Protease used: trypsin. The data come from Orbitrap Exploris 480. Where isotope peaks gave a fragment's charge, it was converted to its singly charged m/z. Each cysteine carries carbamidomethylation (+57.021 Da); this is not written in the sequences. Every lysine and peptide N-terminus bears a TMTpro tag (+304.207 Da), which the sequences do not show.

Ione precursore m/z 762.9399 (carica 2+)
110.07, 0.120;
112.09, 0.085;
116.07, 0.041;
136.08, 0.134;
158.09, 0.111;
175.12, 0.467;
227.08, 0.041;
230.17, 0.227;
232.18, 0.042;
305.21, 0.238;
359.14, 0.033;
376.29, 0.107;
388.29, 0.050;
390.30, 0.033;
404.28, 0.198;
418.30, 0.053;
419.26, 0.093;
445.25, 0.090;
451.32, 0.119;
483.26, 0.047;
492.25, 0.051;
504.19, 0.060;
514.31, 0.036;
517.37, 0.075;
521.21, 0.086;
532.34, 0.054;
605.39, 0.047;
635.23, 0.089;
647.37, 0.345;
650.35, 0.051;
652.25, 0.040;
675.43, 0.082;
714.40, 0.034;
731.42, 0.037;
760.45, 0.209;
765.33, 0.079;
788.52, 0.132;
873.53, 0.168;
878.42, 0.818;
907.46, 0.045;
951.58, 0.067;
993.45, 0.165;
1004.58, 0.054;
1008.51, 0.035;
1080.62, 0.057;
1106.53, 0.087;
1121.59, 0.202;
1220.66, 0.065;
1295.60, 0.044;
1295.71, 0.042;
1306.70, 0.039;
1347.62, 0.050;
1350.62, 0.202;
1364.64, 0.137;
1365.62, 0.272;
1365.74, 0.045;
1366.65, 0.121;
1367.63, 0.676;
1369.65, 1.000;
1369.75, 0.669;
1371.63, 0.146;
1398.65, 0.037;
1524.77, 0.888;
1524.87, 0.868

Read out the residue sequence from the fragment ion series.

The precursor ion (m/z 762.9399, charge 2+) has a neutral mass of 1523.865 Da.

y series, C-terminal end first, starting from the mass of water plus a proton (19.018):
y1 175.12: +156.10 = R
y 445.25: +270.13 = perhaps N + R (order unknown)
y 907.46: +462.21 = an unread stretch
y 1008.51: +101.05 = T
y 1121.59: +113.08 = L/I
How far from the last y ion to MH+? 403.28 = V with the terminal +304.21

b-ion series, N-terminus onward, starting at 1.007 (a proton):
b1 404.28: +403.27 = V with the terminal +304.21
b2 517.37: +113.09 = L/I
b4 675.43: +158.06 = perhaps A + S, or G + T (order unknown)
b5 788.52: +113.09 = L/I
b6 951.58: +163.06 = Y
b7 1080.62: +129.04 = E

Joining the ladders at b 675.43 and y 907.46: 57.01 = G

What the steps support is VLTGLYE[gap 270.13]R; they leave the rest open. Leu and Ile weigh the same, so both are written L.

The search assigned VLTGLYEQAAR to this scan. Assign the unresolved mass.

QAA accounts for the 270.13 gap (calc. 270.133).
The peptide's calculated mass is 1523.863 Da.

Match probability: 0.99
Identified fragments:
immonium R-NH3	112.09
immonium Y	136.08
y1-NH3+	158.09
y1+	175.12
cleaved tag	305.21
a1+	376.29
b1+	404.28
y4+	445.25
b2+	517.37
b4+	675.43
b5+	788.52
y8+	907.46
b6+	951.58
y9+	1008.51
b7+	1080.62
y10+	1121.59
parent+	1524.87